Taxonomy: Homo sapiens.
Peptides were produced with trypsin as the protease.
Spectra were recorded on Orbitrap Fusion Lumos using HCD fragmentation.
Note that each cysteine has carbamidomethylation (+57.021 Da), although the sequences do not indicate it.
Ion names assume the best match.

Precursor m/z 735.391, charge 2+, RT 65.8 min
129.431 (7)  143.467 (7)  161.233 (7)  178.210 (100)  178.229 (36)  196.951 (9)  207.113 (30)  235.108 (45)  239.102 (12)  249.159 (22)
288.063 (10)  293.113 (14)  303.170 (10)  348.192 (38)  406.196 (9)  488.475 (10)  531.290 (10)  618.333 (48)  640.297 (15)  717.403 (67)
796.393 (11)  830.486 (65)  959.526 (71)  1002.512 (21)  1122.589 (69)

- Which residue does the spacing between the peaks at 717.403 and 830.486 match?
  The interval measures 113.083 and matches leucine or isoleucine (L/I), residue mass 113.084.

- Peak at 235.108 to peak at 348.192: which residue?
  The spacing comes out at 113.084. That corresponds to leucine or isoleucine (L/I), residue mass 113.084.

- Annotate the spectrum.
  y4 618.333, y5 +V 717.403, y6 +I 830.486, y7 +E 959.526, y8 +Y 1122.589, b2 +SF 235.108, b3 +L 348.192, b5 +YE 640.297, a2 207.113, internal-YE 293.113, internal-LYE 406.196

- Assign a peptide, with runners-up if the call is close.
  SFLYEIVSNK(+114.04)R
Est. probability: 0.99

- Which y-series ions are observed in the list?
  y4, y5, y6, y7 and y8.

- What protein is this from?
  Deoxynucleoside triphosphate triphosphohydrolase SAMHD1 (SAMHD1, Q9Y3Z3), residues 295 to 305.